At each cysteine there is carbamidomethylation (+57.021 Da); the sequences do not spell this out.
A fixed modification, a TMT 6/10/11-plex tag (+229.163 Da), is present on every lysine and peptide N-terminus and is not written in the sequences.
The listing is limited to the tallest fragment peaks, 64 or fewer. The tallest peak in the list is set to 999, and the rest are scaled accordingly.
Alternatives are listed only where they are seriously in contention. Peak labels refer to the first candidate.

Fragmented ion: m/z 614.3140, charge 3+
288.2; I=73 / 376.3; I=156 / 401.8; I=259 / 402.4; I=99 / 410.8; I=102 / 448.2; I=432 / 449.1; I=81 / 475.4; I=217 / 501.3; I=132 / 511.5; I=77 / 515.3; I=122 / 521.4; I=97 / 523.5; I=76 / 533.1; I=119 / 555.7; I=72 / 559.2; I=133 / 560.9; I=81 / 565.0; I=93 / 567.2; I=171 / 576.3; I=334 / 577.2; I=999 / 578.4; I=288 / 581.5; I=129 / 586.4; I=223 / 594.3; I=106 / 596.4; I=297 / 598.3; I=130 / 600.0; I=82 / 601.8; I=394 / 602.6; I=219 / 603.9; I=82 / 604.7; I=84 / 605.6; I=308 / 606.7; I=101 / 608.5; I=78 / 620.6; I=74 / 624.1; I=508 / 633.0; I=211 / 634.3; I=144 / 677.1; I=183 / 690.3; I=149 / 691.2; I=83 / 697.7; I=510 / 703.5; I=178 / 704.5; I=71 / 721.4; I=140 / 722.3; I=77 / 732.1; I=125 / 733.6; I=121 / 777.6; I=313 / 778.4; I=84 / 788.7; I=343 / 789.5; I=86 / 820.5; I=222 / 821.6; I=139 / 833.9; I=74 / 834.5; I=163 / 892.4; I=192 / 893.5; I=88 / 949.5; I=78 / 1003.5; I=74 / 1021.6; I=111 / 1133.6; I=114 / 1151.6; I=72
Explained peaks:
288.2,y2
448.2,y3
449.1,y3 M+1
475.4,b7++
511.5,y8++
533.1,b8++
560.9,y9++
567.2,b9-H2O++
576.3,b9++
577.2,y4
578.4,y4 M+1
604.7,y10++
608.5,parent-H2O+++
624.1,b10-H2O++
633.0,b10++
634.3,b4
690.3,y5
691.2,y5 M+1
697.7,b11++
721.4,b5
722.3,b5 M+1
777.6,b12++
820.5,b6
821.6,b6 M+1
833.9,b13++
892.4,y7
893.5,y7 M+1
949.5,b7
1003.5,y8-H2O
1021.6,y8
1151.6,b9
Call: FGSLSVEDSLECLR (0.99)
Elemental formula: C76[13C]4H130N19[15N]O27S
Theoretical neutral mass: 1839.9240 Da
Mass error: -2.1 ppm
Precursor neutral mass: 1839.920 Da
Specificity: one end was not made by the enzyme
Order not fixed by the main ion series: F1-L4

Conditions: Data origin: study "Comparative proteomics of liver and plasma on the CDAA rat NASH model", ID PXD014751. The sample material stems from Rattus norvegicus. Sample conditions: strain: Han Wistar (RjHan:WI); time: 12 weeks on diet; diet: CDAA and CSAA animals mixed in one TMT plex. Digestion protease: trypsin. Data were collected with CID fragmentation on Orbitrap Fusion Lumos. Fragment tolerance: 0.5 m/z.